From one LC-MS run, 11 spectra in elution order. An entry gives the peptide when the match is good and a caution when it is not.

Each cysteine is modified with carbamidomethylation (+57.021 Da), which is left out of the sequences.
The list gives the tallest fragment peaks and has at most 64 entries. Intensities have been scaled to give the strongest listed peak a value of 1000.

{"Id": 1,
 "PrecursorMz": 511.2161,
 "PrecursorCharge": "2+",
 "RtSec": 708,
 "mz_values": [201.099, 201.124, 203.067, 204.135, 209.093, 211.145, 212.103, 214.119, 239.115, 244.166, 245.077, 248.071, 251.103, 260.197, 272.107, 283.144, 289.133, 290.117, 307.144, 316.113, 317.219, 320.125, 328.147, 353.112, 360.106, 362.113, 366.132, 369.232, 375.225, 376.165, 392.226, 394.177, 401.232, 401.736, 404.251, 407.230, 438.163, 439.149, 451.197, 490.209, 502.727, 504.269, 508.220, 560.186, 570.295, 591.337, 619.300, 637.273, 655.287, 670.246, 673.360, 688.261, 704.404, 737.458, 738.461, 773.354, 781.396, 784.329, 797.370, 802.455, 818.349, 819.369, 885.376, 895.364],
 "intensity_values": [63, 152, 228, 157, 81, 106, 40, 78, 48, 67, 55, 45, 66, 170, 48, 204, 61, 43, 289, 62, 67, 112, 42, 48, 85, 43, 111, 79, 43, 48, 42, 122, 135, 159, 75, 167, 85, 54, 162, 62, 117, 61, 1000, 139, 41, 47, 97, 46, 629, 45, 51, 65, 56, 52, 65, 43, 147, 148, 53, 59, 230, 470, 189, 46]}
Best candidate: SDYFGGSCK selected as M+1 90%
Intensity explained: 40%; Bonds covered: 6 of 8; Protein: Cathepsin L-like proteinase (LOC113511010, A0A6J1WAM9); Observed mass: 1020.418 Da (M+1 peak)
Explained peaks: 203.067: b2, 289.133: y2-H2O, 290.117: y2-NH3, 307.144: y2, 328.147: y6++, 362.113: int GGSC, 366.132: b3, 376.165: y3-H2O, 394.177: y3, 451.197: y4, 490.209: y5-H2O, 508.220: y5, 637.273: y6-H2O, 655.287: y6, 818.349: y7

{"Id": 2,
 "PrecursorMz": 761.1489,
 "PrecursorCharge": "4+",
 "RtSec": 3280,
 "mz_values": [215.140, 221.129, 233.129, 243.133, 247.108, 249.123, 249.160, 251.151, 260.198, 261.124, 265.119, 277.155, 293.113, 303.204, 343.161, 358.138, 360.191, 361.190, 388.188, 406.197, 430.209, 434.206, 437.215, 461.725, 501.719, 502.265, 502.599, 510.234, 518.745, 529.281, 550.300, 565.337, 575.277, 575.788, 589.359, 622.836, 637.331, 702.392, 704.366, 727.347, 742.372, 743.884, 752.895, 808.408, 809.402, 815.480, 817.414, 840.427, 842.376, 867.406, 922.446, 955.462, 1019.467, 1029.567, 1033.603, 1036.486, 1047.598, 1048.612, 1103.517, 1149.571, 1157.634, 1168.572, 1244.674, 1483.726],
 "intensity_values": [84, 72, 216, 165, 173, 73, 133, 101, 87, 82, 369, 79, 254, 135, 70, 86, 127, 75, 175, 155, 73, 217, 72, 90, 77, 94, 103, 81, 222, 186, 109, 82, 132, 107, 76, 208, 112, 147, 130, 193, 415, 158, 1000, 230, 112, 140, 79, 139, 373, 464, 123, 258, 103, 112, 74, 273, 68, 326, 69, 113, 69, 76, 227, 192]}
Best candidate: HLADLSGNNNIVLPVPAFNVIN[+0.9840]GGSHAGNK selected as M+1 90%
Intensity explained: 38%; Bonds covered: 14 of 29; Observed mass: 3040.566 Da (M+1 peak)
Explained peaks: 251.151: b2, 343.161: int IN[+0.9840]GG, 361.190: int FNV, 430.209: int PAFN, 437.215: b4, 461.725: b9++, 510.234: b10-NH3++, 518.745: b10++, 529.281: int PAFNV, 550.300: b5, 575.277: b11++, 575.788: y12-H2O++, 637.331: b6, 727.347: y8, 742.372: y15++, 808.408: b8, 840.427: y17++, 842.376: y9, 922.446: b9, 955.462: y10, 1019.467: b10-NH3, 1036.486: b10, 1149.571: b11, 1157.634: b22++, 1168.572: y12, 1483.726: y15

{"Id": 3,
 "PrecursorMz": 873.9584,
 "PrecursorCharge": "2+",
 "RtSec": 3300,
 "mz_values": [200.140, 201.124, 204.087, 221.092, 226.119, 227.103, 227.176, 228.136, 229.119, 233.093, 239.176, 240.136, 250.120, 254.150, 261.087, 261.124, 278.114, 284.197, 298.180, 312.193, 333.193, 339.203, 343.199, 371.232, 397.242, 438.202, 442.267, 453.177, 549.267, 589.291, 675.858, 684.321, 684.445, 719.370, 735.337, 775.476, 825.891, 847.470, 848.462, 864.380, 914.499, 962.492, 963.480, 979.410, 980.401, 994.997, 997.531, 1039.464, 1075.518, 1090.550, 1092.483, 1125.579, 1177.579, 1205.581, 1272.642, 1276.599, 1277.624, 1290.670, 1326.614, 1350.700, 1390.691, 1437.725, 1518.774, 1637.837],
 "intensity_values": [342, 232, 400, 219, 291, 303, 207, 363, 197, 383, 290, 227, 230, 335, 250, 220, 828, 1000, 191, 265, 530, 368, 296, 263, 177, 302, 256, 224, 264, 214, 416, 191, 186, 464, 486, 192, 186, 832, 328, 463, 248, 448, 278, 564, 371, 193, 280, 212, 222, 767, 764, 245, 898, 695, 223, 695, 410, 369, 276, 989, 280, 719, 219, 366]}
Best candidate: VVGTLALIDEGETDWK selected as M+1 99%
Intensity explained: 22%; Bonds covered: 8 of 15; Protein: inorganic diphosphatase (LOC113513493, A0A6J1WGQ6); Observed mass: 1745.902 Da (M+1 peak)
Explained peaks: 333.193: y2, 339.203: b4-H2O, 343.199: int GTLA, 371.232: int VGTL, 549.267: y4, 735.337: y6, 864.380: y7, 979.410: y8, 1092.483: y9, 1205.581: y10, 1276.599: y11

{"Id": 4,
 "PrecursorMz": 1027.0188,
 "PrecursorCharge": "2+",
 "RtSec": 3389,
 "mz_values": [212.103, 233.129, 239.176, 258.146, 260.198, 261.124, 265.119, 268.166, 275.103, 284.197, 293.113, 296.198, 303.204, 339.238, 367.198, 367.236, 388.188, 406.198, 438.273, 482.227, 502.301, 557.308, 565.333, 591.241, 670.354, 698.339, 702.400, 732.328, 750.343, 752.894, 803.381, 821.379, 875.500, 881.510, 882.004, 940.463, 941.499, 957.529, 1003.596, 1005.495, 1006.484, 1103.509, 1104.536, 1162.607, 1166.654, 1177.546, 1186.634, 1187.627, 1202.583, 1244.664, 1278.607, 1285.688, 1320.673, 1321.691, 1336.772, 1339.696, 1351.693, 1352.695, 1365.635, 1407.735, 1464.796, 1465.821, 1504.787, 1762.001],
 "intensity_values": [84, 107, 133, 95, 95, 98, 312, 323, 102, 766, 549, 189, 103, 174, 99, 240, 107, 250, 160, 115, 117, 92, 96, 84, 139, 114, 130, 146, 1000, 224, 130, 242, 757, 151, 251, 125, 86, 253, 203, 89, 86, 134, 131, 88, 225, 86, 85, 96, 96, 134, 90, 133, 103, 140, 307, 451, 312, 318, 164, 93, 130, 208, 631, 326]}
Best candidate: LGSLGFLSTGDALAPGNN[+0.9840]GYK 85% or anything else 15%
Intensity explained: 18%; Bonds covered: 9 of 20; Protein: Carboxylic ester hydrolase (LOC113509382, A0ABM3MDG1); Observed mass: 2052.023 Da
Explained peaks: 258.146: b3, 367.198: y3, 482.227: y4, 557.308: b6-H2O, 750.343: y7, 821.379: y8, 1005.495: y10, 1103.509: y11-NH3, 1177.546: y12, 1278.607: y13, 1285.688: b14-H2O, 1365.635: y14

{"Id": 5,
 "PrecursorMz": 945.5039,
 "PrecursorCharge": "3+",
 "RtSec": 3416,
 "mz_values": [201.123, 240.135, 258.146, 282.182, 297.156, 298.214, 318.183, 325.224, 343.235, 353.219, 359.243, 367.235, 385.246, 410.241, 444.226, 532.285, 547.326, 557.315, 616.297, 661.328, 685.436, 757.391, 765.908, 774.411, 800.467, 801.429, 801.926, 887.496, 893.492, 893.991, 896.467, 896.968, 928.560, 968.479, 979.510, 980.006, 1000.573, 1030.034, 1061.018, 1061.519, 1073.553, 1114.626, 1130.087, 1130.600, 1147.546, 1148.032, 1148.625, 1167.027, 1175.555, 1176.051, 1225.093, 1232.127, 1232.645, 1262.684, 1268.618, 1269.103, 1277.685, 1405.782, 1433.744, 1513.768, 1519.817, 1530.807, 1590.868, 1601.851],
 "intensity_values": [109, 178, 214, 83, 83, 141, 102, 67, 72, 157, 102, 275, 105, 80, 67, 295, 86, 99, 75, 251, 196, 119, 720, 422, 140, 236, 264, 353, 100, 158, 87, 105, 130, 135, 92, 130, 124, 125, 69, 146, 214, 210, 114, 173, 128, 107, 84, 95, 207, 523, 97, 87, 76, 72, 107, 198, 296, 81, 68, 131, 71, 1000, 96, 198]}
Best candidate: LGSLGFLSTGDALAPGNNGYKDQVVALR selected as M+1 99%
Intensity explained: 51%; Bonds covered: 16 of 27; Protein: Carboxylic ester hydrolase (LOC113509382, A0ABM3MDG1); Observed mass: 2833.490 Da (M+1 peak)
Explained peaks: 201.123: int SL, 240.135: b3-H2O, 258.146: b3, 282.182: int LAP, 318.183: int LGF, 353.219: b4-H2O, 359.243: y3, 410.241: b5-H2O, 557.315: b6-H2O, 685.436: y6, 757.391: y14-NH3++, 765.908: y14++, 800.467: y7, 801.429: y15++, 801.926: y15++ iso1, 893.492: y17++, 893.991: y17++ iso1, 928.560: y8, 979.510: y19++, 980.006: y19++ iso1, 1030.034: y20++, 1073.553: y21++, 1130.087: y22++, 1148.625: y10, 1232.127: y24++, 1232.645: b13, 1262.684: y11, 1433.744: y13, 1513.768: y14-NH3, 1530.807: y14, 1601.851: y15

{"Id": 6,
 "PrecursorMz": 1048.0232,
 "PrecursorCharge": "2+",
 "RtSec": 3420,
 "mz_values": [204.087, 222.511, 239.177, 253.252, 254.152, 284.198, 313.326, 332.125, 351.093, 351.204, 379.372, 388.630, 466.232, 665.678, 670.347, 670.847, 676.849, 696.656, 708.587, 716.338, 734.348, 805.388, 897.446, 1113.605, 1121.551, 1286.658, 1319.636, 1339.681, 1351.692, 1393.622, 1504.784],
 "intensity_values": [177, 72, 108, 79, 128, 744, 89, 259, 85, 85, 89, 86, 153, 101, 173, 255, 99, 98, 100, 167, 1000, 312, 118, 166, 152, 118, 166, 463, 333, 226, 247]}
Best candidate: LASLGFLSTGDEVAPGNN[+0.9840]GFK 85% or anything else 15%
Intensity explained: 30%; Bonds covered: 5 of 20; Protein: Carboxylic ester hydrolase (LOC113514898, A0ABM3MDP7); Observed mass: 2094.032 Da
Explained peaks: 254.152: b3-H2O, 351.204: y3, 466.232: y4, 734.348: y7, 805.388: y8, 1393.622: y14

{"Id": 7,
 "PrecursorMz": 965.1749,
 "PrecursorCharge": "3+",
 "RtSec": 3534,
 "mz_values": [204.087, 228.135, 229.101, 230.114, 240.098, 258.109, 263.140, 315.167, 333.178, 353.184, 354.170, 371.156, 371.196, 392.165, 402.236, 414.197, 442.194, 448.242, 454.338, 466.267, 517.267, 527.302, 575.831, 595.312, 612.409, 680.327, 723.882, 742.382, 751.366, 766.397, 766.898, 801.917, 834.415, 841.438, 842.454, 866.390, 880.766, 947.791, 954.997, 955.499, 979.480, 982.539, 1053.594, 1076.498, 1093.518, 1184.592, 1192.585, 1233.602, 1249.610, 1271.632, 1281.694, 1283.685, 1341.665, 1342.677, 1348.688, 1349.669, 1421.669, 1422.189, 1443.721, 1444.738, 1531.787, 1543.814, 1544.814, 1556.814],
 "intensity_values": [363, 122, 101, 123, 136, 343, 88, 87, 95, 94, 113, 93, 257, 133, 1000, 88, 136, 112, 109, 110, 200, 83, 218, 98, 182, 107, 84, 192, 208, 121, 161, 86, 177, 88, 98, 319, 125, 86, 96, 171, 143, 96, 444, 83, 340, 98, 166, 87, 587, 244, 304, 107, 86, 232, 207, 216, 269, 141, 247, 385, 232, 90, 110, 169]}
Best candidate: KVIISAPSADAPM[+15.9949]FVVGVNLDAYDPSAK selected as M+2 99%
Intensity explained: 50%; Bonds covered: 15 of 27; Protein: Glyceraldehyde-3-phosphate dehydrogenase (LOC113516031, A0A6J1WMI2); Observed mass: 2892.503 Da (M+2 peak)
Explained peaks: 228.135: int NL, 258.109: int ADA, 371.156: int PSAD, 392.165: int PM[+15.9949]F, 402.236: y4, 414.197: int NLDA, 442.194: int PSADA, 454.338: b4, 517.267: y5, 527.302: b11++, 575.831: b12++, 612.409: b6, 680.327: y6, 751.366: y7, 866.390: y8, 979.480: y9, 1053.594: b11, 1076.498: y10-NH3, 1093.518: y10, 1192.585: y11, 1249.610: y12, 1348.688: y13, 1444.738: b14, 1543.814: b15, 1544.814: b15 iso1

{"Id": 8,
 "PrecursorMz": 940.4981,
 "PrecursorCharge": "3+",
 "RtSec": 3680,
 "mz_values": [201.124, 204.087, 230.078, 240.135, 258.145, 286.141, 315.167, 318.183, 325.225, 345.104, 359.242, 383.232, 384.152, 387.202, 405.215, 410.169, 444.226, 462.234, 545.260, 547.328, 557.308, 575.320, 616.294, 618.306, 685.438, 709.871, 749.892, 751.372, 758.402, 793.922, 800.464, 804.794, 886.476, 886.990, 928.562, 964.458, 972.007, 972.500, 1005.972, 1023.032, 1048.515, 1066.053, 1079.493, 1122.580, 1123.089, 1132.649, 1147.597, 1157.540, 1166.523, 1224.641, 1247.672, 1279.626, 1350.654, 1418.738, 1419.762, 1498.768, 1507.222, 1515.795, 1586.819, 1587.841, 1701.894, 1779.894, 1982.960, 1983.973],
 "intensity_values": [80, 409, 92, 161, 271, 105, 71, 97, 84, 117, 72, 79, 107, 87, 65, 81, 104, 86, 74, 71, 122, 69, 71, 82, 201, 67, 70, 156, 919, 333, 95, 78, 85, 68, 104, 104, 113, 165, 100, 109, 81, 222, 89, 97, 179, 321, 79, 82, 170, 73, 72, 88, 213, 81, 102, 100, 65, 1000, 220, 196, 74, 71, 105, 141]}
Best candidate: IGSLGFLSTGDALAPGNN[+0.9840]GFKDQVVALR selected as M+1 90%
Intensity explained: 60%; Bonds covered: 15 of 27; Protein: Carboxylic ester hydrolase (LOC113509366, A0A6J1W7L5); Observed mass: 2818.472 Da (M+1 peak)
Explained peaks: 201.124: int SL, 230.078: int NN[+0.9840], 240.135: b3-H2O, 258.145: b3, 315.167: int GSLG, 318.183: int LGF, 359.242: y3, 384.152: int PGNN[+0.9840], 405.215: int SLGF, 547.328: a6, 557.308: b6-H2O, 575.320: b6, 685.438: y6, 709.871: y13++, 749.892: y14-NH3++, 758.402: y14++, 793.922: y15++, 800.464: y7, 928.562: y8, 972.007: y19++, 1048.515: b11, 1066.053: y21++, 1122.580: y22++, 1123.089: y22++ iso1, 1132.649: y10, 1224.641: y24++, 1247.672: y11, 1418.738: y13, 1498.768: y14-NH3, 1515.795: y14, 1586.819: y15

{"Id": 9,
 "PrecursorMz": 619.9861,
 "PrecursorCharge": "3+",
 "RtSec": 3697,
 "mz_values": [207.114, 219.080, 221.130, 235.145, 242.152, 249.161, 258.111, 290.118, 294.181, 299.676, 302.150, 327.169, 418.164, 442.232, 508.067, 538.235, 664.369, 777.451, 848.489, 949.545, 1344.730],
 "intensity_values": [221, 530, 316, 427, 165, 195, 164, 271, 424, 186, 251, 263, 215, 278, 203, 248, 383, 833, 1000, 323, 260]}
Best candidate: MSATFIGNSTAIQELFK 75% or M[+15.9949]AATFIGNSTAIQEIFK 15%
Different peptides fit this precursor.
Observed mass: 1856.936 Da
Explained peaks, assuming the first: 219.080: b2, 242.152: int IQ, 258.111: int QE, 290.118: b3, 294.181: y2, 442.232: int AIQE, 538.235: b5, 664.369: y5, 777.451: y6, 848.489: y7, 949.545: y8

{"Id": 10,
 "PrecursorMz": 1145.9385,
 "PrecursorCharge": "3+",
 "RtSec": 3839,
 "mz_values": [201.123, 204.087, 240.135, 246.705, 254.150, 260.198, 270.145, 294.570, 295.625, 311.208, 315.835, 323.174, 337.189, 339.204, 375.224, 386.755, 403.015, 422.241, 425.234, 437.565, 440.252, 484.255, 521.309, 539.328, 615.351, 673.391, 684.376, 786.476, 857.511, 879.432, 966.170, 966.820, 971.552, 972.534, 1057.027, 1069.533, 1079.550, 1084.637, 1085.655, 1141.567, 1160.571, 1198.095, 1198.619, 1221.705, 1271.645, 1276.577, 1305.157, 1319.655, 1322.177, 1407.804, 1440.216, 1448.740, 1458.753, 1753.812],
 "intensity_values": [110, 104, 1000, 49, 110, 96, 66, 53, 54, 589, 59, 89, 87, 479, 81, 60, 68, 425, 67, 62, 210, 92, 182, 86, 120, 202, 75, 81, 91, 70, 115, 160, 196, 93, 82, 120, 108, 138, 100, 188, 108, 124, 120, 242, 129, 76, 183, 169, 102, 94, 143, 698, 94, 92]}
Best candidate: TVPAAVPGVTFLSGGQSEEEASVHLNAINAIDLK selected as M+1 99%
Intensity explained: 63%; Bonds covered: 17 of 33; Observed mass: 3434.794 Da (M+1 peak)
Explained peaks: 201.123: b2, 240.135: int PAA, 254.150: int VPG, 260.198: y2, 339.204: int VPAA, 375.224: y3, 422.241: b5-H2O, 440.252: b5, 521.309: b6-H2O, 539.328: b6, 615.351: int PGVTFL, 673.391: y6, 786.476: y7, 857.511: y8, 971.552: y9, 1069.533: y20++, 1084.637: y10, 1141.567: y22++, 1198.095: y23++, 1221.705: y11, 1271.645: y24++, 1322.177: y25++, 1407.804: y13, 1440.216: y28-NH3++, 1448.740: y28++

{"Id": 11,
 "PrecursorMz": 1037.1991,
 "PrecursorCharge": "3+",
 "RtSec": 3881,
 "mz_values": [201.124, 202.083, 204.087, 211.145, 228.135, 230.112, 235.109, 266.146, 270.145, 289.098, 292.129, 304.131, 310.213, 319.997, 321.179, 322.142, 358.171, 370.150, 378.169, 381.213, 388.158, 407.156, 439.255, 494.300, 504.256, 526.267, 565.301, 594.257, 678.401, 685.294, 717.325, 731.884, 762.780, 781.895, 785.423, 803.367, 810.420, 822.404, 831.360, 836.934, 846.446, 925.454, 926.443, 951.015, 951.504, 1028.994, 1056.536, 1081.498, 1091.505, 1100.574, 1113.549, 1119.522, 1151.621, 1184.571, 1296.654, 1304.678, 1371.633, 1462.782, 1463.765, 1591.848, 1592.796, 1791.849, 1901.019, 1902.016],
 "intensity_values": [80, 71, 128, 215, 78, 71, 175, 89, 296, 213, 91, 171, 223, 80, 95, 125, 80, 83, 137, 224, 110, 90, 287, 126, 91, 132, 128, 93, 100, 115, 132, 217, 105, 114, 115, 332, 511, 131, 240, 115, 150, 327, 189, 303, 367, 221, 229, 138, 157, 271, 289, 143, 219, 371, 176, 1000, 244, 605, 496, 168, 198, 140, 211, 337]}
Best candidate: YASICQSEGLVPIVEPDVLLDGNHDIVR selected as M+1 90%
Intensity explained: 30%; Bonds covered: 7 of 27; Protein: Fructose-bisphosphate aldolase (LOC113518448, A0ABM3MLM6); Observed mass: 3108.575 Da (M+1 peak)
Explained peaks: 235.109: b2, 304.131: b3-H2O, 310.213: int LVP, 322.142: b3, 439.255: int PIVE, 731.884: y13++, 810.420: y7, 836.934: y15-H2O++, 925.454: y8, 951.015: y17++, 1151.621: y10, 1462.782: y13, 1901.019: y17, 1902.016: y17 iso1

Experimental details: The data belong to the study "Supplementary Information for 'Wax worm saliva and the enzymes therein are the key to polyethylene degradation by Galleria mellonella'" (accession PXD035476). Species sampled: Galleria mellonella. Recorded for this sample: material: saliva; time: larva; medium: beeswax. The protease used was trypsin. Tandem mass spectra were obtained on Q Exactive HF.